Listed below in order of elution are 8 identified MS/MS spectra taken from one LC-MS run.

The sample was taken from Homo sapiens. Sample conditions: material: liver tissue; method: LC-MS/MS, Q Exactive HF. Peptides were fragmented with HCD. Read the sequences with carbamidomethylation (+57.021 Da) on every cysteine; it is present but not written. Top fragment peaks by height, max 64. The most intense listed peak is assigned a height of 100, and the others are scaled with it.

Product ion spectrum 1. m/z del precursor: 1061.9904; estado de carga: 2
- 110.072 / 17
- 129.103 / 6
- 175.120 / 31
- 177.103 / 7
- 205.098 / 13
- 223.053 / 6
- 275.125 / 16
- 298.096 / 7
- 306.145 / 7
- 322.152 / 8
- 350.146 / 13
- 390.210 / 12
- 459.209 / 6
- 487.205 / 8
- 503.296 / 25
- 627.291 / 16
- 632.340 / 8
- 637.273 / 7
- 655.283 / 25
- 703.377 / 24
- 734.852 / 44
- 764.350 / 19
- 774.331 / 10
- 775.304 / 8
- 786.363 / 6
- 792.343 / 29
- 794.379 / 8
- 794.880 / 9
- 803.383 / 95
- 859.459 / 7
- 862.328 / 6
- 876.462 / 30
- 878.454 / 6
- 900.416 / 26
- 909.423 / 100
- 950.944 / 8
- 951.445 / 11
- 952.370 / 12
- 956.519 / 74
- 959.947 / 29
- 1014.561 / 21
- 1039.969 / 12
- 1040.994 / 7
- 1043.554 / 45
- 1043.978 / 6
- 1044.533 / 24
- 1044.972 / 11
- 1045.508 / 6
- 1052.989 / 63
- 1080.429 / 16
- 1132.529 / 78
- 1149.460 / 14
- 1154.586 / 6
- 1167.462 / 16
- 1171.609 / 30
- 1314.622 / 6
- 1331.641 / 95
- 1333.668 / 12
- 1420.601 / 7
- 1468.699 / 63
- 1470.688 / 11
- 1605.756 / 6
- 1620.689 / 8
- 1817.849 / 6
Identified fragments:
  909.423 y16^2+
  803.383 y14^2+
  1331.641 y12
  956.519 y9
  1468.699 y13
  1052.989 precursor-H2O^2+
  1043.554 y10
  734.852 y13^2+
  175.120 y1
  1171.609 y11
  959.947 y17^2+
  792.343 b7
  900.416 y16-H2O^2+
  503.296 y4
  655.283 b6
  703.377 y6
  764.350 a7
  110.072 immonium H
  627.291 a6
  1167.462 b10
  275.125 internal HH
  1080.429 b9
  1149.460 b10-H2O
  350.146 internal PDH
  205.098 b2
  390.210 y3
  952.370 b8
  951.445 y17-NH3^2+
  774.331 b7-H2O
  794.880 y14-NH3^2+
  1620.689 b15
  487.205 internal PDHH
  950.944 y17-H2O^2+
  632.340 y5
  794.379 y14-H2O^2+
  306.145 b3
  637.273 b6-H2O
  298.096 internal HC
  1420.601 b13
  859.459 y8
  177.103 a2
  1605.756 y14
  1817.849 y16
  1314.622 y12-NH3
  1154.586 y11-NH3
Suggested sequence: GFTPDHHCQSPGVAELSQR - high
Matched intensity: 80% | Protein's organism: Homo sapiens

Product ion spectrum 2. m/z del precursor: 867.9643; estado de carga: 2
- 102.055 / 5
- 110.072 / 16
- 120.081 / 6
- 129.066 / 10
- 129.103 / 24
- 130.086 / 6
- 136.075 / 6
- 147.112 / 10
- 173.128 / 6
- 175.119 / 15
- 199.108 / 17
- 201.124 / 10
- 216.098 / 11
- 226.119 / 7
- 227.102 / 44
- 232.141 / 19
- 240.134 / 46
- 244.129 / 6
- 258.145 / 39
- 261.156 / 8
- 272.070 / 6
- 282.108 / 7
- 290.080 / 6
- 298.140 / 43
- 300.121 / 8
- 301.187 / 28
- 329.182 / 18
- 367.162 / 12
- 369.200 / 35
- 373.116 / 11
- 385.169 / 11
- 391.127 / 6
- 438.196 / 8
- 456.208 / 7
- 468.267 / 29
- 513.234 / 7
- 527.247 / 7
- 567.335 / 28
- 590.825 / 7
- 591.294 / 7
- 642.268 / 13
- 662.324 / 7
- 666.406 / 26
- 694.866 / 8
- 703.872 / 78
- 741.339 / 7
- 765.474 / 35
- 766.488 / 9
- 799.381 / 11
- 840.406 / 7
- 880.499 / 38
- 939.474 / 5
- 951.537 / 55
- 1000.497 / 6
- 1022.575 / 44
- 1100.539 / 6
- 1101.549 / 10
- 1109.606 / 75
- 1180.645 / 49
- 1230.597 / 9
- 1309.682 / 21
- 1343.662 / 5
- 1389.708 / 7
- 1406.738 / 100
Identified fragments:
  1406.738 y14
  703.872 y14^2+
  1109.606 y11
  951.537 y9
  1180.645 y12
  240.134 b3-H2O
  1022.575 y10
  227.102 internal PQ[Deamidated]
  298.140 internal APQ[Deamidated]
  258.145 b3
  880.499 y8
  369.200 y3
  765.474 y7
  468.267 y4
  567.335 y5
  301.187 a4
  666.406 y6
  1309.682 y13
  232.141 y2
  329.182 b4
  199.108 internal PQ[Deamidated]-CO
  110.072 immonium H
  175.119 y1
  216.098 internal SGA
  201.124 b2
  129.066 internal GA
  694.866 y14-H2O^2+
  226.119 internal GAP
  527.247 internal PQ[Deamidated]ASAA
  1389.708 y14-NH3
  456.208 internal PQ[Deamidated]ASA
  590.825 y12^2+
  173.128 a2
Suggested sequence: LSGAPQ[Deamidated]ASAADVVVVHGR - high
Matched intensity: 79% | Protein's organism: Homo sapiens

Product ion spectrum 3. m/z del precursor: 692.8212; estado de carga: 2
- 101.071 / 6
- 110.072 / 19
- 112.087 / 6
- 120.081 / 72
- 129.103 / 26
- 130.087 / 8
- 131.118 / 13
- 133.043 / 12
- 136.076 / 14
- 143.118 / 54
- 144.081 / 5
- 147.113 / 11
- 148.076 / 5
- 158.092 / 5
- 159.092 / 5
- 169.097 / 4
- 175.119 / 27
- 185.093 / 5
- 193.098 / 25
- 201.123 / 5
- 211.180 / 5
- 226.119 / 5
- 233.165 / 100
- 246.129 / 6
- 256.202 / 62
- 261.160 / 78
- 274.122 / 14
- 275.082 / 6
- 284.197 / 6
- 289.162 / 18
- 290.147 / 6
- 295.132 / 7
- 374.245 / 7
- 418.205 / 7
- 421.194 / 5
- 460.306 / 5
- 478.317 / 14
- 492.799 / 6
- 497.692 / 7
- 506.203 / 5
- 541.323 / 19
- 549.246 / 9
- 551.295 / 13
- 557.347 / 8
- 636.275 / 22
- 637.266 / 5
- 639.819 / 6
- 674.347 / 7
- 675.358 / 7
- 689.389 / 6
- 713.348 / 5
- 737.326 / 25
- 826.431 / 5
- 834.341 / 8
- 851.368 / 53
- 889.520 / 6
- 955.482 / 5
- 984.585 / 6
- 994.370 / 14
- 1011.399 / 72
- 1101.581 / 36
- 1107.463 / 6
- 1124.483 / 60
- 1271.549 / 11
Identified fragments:
  233.165 a2
  261.160 b2
  120.081 immonium F
  1011.399 y8
  1124.483 y9
  851.368 y7
  175.119 y1
  737.326 y6
  636.275 y5
  289.162 y2
  994.370 y8-NH3
  274.122 internal LC
  133.043 immonium C(cam)
  1271.549 y10
  549.246 y4
  834.341 y7-NH3
  497.692 y8-NH3^2+
  418.205 y3
  374.245 b3
  1107.463 y9-NH3
  246.129 internal LC-CO
  275.082 internal CN
  112.087 immonium R-NH3
  506.203 y8^2+
  158.092 y1-NH3
  421.194 internal FLC
Suggested sequence: IFLCNTSMENR - high
Matched intensity: 59% | Protein's organism: Homo sapiens

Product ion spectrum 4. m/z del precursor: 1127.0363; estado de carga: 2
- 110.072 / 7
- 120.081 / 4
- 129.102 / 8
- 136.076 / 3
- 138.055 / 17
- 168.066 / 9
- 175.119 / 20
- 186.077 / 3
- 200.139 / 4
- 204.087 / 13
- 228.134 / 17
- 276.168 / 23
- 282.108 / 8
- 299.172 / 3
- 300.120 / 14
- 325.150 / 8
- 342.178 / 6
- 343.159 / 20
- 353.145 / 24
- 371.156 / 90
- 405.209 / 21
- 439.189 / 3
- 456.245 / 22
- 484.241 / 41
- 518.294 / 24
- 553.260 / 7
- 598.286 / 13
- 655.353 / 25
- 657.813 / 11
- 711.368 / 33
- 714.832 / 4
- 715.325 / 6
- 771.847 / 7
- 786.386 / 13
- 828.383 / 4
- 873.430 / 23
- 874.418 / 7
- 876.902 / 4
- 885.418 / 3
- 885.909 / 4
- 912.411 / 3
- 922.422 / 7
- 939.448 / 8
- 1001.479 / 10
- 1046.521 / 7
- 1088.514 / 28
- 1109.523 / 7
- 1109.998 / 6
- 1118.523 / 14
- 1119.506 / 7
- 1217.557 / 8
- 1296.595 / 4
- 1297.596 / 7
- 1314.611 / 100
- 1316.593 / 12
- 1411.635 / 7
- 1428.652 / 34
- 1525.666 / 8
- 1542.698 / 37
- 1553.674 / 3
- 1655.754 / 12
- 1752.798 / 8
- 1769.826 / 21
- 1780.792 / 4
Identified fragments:
  1314.611 y11
  371.156 b4
  484.241 b5
  1542.698 y13
  1428.652 y12
  711.368 b7
  1088.514 y9
  655.353 y5
  353.145 b4-H2O
  518.294 y4
  276.168 y2
  873.430 y7
  456.245 a5
  405.209 y3
  1769.826 y15
  343.159 a4
  175.119 y1
  228.134 internal IN
  1118.523 precursor-NH3^2+
  300.120 b3
  786.386 y6
  598.286 b6
  657.813 y11^2+
  1001.479 y8
  1217.557 y10
  939.448 b9
  1525.666 y13-NH3
  282.108 b3-H2O
  1752.798 y15-NH3
  110.072 immonium H
  771.847 y13^2+
  1297.596 y11-NH3
  922.422 b9-NH3
  1411.635 y12-NH3
  342.178 internal NLN
  876.902 y15-NH3^2+
  714.832 y12^2+
  200.139 internal IN-CO
  828.383 y14^2+
  1296.595 y11-H2O
  885.418 y15^2+
  299.172 internal AIN
Suggested sequence: [Gln->pyro-Glu]-QSTAINLNNPESQSMHLETR - high
Matched intensity: 84% | Protein's organism: Homo sapiens

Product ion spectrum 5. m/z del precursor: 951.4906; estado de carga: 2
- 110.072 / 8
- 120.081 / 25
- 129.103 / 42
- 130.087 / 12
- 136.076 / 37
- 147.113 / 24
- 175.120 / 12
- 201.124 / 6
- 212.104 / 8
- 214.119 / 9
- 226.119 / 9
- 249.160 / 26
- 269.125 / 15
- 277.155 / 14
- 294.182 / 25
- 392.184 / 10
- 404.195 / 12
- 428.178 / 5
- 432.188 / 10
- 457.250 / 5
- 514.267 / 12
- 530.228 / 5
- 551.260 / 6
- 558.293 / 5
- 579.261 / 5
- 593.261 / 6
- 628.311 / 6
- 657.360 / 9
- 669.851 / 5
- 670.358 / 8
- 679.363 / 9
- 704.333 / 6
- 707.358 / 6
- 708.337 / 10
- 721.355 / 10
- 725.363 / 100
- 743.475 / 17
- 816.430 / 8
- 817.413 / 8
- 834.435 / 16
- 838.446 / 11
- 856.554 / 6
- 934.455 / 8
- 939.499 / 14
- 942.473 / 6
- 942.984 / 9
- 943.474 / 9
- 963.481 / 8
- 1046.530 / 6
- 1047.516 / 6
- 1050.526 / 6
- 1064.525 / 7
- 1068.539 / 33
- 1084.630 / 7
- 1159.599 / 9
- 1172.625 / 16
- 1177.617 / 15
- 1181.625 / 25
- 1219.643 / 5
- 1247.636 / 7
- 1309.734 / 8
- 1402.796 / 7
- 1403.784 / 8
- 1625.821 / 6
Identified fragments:
  725.363 y6
  129.103 y1-H2O
  136.076 immonium Y
  1068.539 y9
  249.160 a2
  1181.625 y10
  294.182 y2
  120.081 immonium F
  147.113 y1
  834.435 b7
  1177.617 b10
  269.125 internal PNG
  939.499 y8
  277.155 b2
  130.087 y1-NH3
  514.267 y4
  838.446 y7
  708.337 y6-NH3
  432.188 internal PNGY
  721.355 b6
  392.184 b3
  942.984 precursor-NH3^2+
  1159.599 b10-H2O
  816.430 b7-H2O
  963.481 b8
  212.104 internal PN
  1309.734 y11
  817.413 b7-NH3
  1064.525 b9
  628.311 y5
  942.473 precursor-H2O^2+
  704.333 b6-NH3
  593.261 b5
  1625.821 y14
  1050.526 y9-H2O
  1046.530 b9-H2O
  457.250 y3
  579.261 internal PNGYF
Suggested sequence: YLDSNKIETIPNGYFK - high
Matched intensity: 74% | Protein's organism: Homo sapiens

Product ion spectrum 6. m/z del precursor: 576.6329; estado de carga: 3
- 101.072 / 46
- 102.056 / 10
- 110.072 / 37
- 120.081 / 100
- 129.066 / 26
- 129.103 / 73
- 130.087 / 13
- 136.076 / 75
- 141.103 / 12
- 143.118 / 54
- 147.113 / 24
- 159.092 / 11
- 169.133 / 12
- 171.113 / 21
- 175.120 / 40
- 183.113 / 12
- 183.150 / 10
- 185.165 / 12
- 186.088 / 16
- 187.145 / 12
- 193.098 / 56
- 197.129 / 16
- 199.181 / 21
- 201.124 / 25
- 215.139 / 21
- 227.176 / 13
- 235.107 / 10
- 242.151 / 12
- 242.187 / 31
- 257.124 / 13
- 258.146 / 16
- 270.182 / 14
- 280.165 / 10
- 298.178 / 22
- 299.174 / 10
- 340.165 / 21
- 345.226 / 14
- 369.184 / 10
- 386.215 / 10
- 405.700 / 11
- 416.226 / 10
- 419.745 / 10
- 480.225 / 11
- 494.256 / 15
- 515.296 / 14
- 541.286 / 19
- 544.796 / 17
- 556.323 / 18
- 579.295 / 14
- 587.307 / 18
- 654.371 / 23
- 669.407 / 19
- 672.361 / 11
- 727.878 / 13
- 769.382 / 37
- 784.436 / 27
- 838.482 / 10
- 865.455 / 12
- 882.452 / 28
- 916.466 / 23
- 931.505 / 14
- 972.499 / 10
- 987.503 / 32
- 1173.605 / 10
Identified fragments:
  120.081 immonium F
  101.072 a2
  110.072 immonium H
  987.503 y9
  129.066 b2
  654.371 y6
  916.466 y8
  541.286 y5
  587.307 y11^2+
  258.146 internal GLS
  494.256 y9^2+
  727.878 y14-NH3^2+
  257.124 b3
  672.361 y13^2+
  299.174 internal QGL
  1173.605 y11
Suggested sequence: AGQQGLSVAFDLATHRG - high
Matched intensity: 30% | Protein's organism: Homo sapiens

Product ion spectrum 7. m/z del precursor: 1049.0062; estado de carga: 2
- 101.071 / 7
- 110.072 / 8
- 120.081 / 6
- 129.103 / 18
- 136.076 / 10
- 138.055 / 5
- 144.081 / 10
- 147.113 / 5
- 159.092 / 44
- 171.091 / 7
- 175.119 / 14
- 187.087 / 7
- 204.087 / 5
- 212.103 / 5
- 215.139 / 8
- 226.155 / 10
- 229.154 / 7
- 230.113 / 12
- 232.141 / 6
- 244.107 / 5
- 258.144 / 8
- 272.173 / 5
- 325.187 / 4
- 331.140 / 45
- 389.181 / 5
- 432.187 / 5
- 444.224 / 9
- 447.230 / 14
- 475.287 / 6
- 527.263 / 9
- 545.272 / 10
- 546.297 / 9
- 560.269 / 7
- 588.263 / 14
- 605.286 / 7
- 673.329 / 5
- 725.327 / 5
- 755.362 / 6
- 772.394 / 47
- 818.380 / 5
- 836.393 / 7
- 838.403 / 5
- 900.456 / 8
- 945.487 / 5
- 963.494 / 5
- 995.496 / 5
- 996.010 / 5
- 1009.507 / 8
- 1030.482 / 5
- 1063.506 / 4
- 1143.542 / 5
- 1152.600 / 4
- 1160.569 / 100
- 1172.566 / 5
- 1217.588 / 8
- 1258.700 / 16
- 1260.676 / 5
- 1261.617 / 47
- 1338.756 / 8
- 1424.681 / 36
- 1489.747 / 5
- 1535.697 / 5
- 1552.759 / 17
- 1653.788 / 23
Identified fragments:
  1160.569 y10
  1261.617 y11
  772.394 y7
  331.140 b3
  159.092 immonium W
  1424.681 y12
  1653.788 y14
  447.230 y4
  175.119 y1
  230.113 internal TQ
  136.076 immonium Y
  545.272 b5
  546.297 y5
  444.224 b4
  527.263 b5-H2O
  215.139 internal IT
  900.456 y8
  836.393 b7
  101.071 immonium Q
  755.362 y7-NH3
  232.141 y2
  389.181 internal PYQ
  1143.542 y10-NH3
  244.107 internal GW
  818.380 b7-H2O
  673.329 b6
  212.103 internal TQ-H2O
Suggested sequence: SGWITQYTPYQPEVSQGR - high
Matched intensity: 65% | Protein's organism: Homo sapiens

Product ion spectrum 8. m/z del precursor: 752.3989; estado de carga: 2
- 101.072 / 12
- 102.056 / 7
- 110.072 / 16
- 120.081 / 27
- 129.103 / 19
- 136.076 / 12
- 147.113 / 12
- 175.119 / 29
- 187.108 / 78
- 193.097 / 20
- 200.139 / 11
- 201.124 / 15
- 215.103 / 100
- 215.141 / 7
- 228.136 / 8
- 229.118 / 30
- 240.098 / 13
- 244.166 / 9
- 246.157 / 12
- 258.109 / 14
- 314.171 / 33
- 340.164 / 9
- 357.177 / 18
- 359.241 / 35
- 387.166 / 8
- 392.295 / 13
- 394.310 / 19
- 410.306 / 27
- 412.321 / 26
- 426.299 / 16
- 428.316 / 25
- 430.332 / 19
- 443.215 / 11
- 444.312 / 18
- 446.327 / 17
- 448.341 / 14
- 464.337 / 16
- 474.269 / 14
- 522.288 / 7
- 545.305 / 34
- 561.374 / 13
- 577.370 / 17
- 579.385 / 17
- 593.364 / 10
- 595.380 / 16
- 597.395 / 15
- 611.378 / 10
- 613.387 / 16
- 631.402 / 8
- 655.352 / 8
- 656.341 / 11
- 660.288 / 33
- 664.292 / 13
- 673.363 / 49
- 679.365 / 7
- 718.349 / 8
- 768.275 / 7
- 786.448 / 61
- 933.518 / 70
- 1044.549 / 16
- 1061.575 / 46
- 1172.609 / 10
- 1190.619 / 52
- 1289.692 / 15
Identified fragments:
  215.103 b2
  187.108 a2
  933.518 y8
  786.448 y7
  1190.619 y10
  673.363 y6
  1061.575 y9
  359.241 y3
  545.305 y5
  314.171 b3
  229.118 internal VE
  175.119 y1
  120.081 immonium F
  357.177 internal VEQ
  1044.549 y9-NH3
  201.124 internal VE-CO
  1289.692 y11
  474.269 y4
  258.109 internal EQ
  240.098 internal EQ-H2O
  101.072 immonium Q
  246.157 y2
  443.215 b4
  656.341 y6-NH3
  1172.609 y10-H2O
  718.349 b6
  655.352 y6-H2O
  522.288 y9-H2O^2+
  102.056 immonium E
Suggested sequence: N[Deamidated]VVEQFLQADLAR - fairly high
Matched intensity: 61% | Protein's organism: Homo sapiens